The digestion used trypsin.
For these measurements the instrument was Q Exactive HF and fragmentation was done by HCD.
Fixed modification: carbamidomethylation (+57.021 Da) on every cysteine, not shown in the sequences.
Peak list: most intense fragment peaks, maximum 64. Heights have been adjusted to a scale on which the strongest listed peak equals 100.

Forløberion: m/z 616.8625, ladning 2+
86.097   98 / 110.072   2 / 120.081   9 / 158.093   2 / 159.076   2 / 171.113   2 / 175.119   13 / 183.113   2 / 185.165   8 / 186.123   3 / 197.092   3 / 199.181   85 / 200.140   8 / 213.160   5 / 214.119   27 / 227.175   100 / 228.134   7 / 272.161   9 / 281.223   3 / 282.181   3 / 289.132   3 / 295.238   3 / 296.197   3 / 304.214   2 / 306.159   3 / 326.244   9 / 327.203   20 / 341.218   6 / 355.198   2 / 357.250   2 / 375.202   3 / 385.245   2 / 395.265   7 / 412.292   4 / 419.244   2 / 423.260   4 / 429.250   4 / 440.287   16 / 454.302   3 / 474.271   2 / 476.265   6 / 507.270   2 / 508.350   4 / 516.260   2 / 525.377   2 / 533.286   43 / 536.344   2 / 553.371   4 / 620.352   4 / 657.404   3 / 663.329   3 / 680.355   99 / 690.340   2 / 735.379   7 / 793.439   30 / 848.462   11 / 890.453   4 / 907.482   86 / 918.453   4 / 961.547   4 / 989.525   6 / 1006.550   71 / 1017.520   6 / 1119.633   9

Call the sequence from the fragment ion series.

The precursor ion (m/z 616.8625, charge 2+) has a neutral mass of 1231.710 Da.

Beginning at water plus a proton (19.018), read the y ions from the C-terminus:
y1 175.119: +156.101 = R
y2 306.159: +131.040 = M
y3 419.244: +113.085 = L/I
y4 476.265: +57.021 = G
y5 533.286: +57.021 = G
y6 680.355: +147.069 = F
y7 793.439: +113.084 = L/I
y8 907.482: +114.043 = N
y9 1006.550: +99.068 = V
y10 1119.633: +113.083 = L/I
Delta mass, final y ion to intact peptide (MH+): 113.08 = L/I

b series, read from the N-terminus, starting from a proton (1.007):
b2 227.175: +226.168 = a gap consistent with L/I + L/I
b3 326.244: +99.069 = V
b4 440.287: +114.043 = N
b5 553.371: +113.084 = L/I

The matching peptide is ILVNIFGGIMR; 1231.711 Da is its calculated mass. The steps do not tell L from I, so the letters chosen there are not shown by the ladders.

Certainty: 0.99
Matched peaks:
| m/z | ion |
|---|---|
| 86.10 | L/I immonium |
| 120.08 | F immonium |
| 158.09 | y1-NH3 |
| 171.11 | internal GI |
| 175.12 | y1 |
| 185.17 | internal LV-CO |
| 186.12 | internal VN-CO |
| 199.18 | a2 |
| 200.14 | internal NI-CO |
| 213.16 | internal LV |
| 214.12 | internal VN |
| 227.18 | b2 |
| 228.13 | internal NI |
| 289.13 | y2-NH3 |
| 306.16 | y2 |
| 326.24 | b3 |
| 327.20 | internal LVN |
| 375.20 | internal NIF |
| 412.29 | a4 |
| 419.24 | y3 |
| 423.26 | b4-NH3 |
| 440.29 | b4 |
| 474.27 | internal VNIF |
| 476.27 | y4 |
| 516.26 | y5-NH3 |
| 525.38 | a5 |
| 533.29 | y5 |
| 536.34 | b5-NH3 |
| 553.37 | b5 |
| 663.33 | y6-NH3 |
| 680.36 | y6 |
| 793.44 | y7 |
| 890.45 | y8-NH3 |
| 907.48 | y8 |
| 989.53 | y9-NH3 |
| 1006.55 | y9 |
| 1119.63 | y10 |